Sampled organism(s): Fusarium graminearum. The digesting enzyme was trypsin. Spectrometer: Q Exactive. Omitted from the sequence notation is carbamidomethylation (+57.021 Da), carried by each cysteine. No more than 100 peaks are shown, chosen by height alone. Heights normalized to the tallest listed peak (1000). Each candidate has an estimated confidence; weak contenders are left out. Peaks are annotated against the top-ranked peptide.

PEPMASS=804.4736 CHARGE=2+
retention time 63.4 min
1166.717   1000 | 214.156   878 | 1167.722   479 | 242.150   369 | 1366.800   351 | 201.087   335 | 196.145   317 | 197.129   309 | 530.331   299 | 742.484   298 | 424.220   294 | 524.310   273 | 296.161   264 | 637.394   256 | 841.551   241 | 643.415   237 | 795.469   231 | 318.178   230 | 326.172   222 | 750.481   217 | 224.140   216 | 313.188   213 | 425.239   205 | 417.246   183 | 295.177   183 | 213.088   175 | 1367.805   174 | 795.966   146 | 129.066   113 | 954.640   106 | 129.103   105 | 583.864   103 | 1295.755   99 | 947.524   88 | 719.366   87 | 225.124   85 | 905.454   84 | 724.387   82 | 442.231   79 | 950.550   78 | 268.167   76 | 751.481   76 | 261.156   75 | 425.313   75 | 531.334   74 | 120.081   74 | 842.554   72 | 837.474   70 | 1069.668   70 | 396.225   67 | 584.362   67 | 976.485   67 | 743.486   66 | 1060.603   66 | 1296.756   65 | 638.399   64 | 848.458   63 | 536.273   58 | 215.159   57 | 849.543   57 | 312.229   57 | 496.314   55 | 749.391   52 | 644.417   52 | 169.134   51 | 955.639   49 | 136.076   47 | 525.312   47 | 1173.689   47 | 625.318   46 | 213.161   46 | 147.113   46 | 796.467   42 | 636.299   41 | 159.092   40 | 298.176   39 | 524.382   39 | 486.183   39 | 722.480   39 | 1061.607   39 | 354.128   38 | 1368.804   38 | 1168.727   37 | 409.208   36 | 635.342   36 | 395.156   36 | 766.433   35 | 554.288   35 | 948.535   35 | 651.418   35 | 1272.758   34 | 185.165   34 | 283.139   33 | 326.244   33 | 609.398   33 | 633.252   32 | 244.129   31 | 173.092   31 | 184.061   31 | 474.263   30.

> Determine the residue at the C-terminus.
Lysine, written K.

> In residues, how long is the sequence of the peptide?
Residues: 15.

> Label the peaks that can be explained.
m/z 147.113: y1 +K
m/z 261.156: y2 +N
m/z 318.178: y3 +G
m/z 417.246: y4 +V
m/z 530.331: y5 +L
m/z 643.415: y6 +I
m/z 742.484: y7 +V
m/z 841.551: y8 +V
m/z 954.640: y9 +I
m/z 1069.668: y10 +D
m/z 1166.717: y11 +P
m/z 583.864: y11²⁺
m/z 1295.755: y12 +E
m/z 1366.800: y13 +A
m/z 242.150: b2 +QI
m/z 313.188: b3 +A
m/z 442.231: b4 +E
m/z 129.103: y1-H2O
m/z 244.129: y2-NH3
m/z 224.140: b2-H2O
m/z 225.124: b2-NH3
m/z 295.177: b3-H2O
m/z 296.161: b3-NH3
m/z 424.220: b4-H2O
m/z 636.299: b6-H2O
m/z 749.391: b7-H2O
m/z 848.458: b8-H2O
m/z 947.524: b9-H2O
m/z 1060.603: b10-H2O
m/z 1173.689: b11-H2O
m/z 1272.758: b12-H2O
m/z 214.156: a2
m/z 795.469: precursor-H2O²⁺
m/z 173.092: AE-CO internal
m/z 185.165: IV-CO internal
m/z 201.087: AE internal
m/z 213.088: PD internal
m/z 213.161: IV internal
m/z 312.229: IVV internal
m/z 326.172: PDI internal
m/z 326.244: VIL internal
m/z 425.239: PDIV internal
m/z 425.313: IVVI internal
m/z 524.310: PDIVV internal
m/z 637.394: PDIVVI internal
m/z 215.159: a2 iso1
m/z 525.312: PDIVV internal iso1
m/z 531.334: y5 iso1
m/z 584.362: y11²⁺ iso1
m/z 638.399: PDIVVI internal iso1
m/z 644.417: y6 iso1
m/z 743.486: y7 iso1
m/z 795.966: precursor-H2O²⁺ iso1
m/z 796.467: precursor-H2O²⁺ iso2
m/z 842.554: y8 iso1
m/z 948.535: b9-H2O iso1
m/z 955.639: y9 iso1
m/z 1061.607: b10-H2O iso1
m/z 1167.722: y11 iso1
m/z 1168.727: y11 iso2
m/z 1296.756: y12 iso1
m/z 1367.805: y13 iso1
m/z 1368.804: y13 iso2

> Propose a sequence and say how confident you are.
- QIAEPDIVVILVGNK | 99%

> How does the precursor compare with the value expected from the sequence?
The error is +2.0 ppm, given a calculated m/z of 804.4720.